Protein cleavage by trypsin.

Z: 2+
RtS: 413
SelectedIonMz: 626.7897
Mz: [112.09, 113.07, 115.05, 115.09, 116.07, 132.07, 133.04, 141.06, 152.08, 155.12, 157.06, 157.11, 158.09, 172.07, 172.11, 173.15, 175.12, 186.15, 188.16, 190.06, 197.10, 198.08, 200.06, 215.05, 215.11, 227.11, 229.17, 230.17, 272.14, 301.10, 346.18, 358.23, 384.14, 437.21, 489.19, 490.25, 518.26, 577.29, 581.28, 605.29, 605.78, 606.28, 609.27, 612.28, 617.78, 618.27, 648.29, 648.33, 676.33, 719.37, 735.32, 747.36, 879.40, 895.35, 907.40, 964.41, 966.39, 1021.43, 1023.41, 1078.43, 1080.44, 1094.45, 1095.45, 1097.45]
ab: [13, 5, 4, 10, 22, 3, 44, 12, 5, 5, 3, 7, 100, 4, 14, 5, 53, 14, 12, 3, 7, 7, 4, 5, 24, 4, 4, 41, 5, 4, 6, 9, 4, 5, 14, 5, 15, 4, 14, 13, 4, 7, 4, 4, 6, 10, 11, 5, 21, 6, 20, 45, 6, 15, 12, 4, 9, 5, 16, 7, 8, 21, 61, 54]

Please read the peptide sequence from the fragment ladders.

Precursor record: m/z 626.7897 | charge 2+ | neutral mass 1251.565 Da.

From the C-terminus, the y series, with water plus one proton (19.018) as its origin:
y1 175.12: +156.10 = R
y ion 346.18: +171.06 = a gap that fits G + N (order open)
y ion 648.29: +302.11 = a gap, not read here
y ion 735.32: +87.03 = S
y ion 895.35: +160.03 = C(+57.02)
y ion 966.39: +71.04 = A
Remaining mass between the last y ion and MH+: 286.18 = G with the terminal +229.16

The b-ion series, read from the N-terminus, with a start of 1.007 (one proton):
b ion 358.23: +357.22 = a gap that fits Q, or A + G, after taking off the terminal +229.16 (order open)
b ion 518.26: +160.03 = C(+57.02)
b ion 605.29: +87.03 = S
b ion 676.33: +71.04 = A
b ion 747.36: +71.03 = A
b ion 907.40: +160.04 = C(+57.02)
b ion 964.41: +57.01 = G
b ion 1021.43: +57.02 = G
Remaining mass between the last b ion and MH+ - H2O: 213.13 = a gap that fits G + R (order open)

Between the cleavages of b 1021.43 and y 175.12, by the precursor mass: 57.03 = G

The matched peptide is (tmt)-GAC(cam)SAAC(cam)GGGR, calculated mass 1251.565 Da.

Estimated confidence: 0.99
Assigned peaks: 175.12: y1+, 346.18: y4+, 648.29: y7+, 735.32: y8+, 895.35: y9+, 966.39: y10+, 358.23: b2+, 518.26: b3+, 605.29: b4+, 676.33: b5+, 747.36: b6+, 907.40: b7+, 964.41: b8+, 1021.43: b9+, 157.11: y1-H2O+, 158.09: y1-NH3+, 215.11: y2-NH3+, 272.14: y3-NH3+, 489.19: y5-NH3+, 577.29: a4+, 719.37: a6+, 879.40: a7+, 617.78: p-H2O++, 618.27: p-NH3++, 115.05: int. GG, 172.07: int. GGG, 112.09: R-NH3 immonium, 133.04: C(cam) immonium, 230.17: whole tag